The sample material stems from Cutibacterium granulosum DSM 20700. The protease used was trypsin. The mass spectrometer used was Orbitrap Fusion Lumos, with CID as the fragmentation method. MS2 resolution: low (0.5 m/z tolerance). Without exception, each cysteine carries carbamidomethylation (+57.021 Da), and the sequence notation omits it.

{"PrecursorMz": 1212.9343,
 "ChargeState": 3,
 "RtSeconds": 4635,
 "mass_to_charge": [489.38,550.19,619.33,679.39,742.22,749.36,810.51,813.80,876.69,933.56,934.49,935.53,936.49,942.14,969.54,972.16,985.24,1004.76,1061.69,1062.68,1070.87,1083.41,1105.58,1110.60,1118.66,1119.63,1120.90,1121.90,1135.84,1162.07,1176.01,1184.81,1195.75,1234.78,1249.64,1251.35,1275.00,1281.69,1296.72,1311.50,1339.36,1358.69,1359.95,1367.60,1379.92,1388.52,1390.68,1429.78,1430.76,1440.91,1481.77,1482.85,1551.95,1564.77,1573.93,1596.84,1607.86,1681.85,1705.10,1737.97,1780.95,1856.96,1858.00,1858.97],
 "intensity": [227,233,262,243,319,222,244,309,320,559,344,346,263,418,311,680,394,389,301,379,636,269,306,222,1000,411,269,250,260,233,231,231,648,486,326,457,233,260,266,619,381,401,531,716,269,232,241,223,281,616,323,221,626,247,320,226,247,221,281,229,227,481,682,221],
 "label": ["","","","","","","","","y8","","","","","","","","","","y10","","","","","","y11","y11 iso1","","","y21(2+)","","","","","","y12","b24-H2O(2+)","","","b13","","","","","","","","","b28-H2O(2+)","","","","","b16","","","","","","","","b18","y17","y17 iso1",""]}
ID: SVLHATAGSMVEIALAQTPFYAEMGGQDSDTGIIR [0.90]
Mods: none; Mass error: +5.8 ppm; Protein match: Alanine--tRNA ligase (alaS, U1F2J0); Measured neutral mass: 3635.781 Da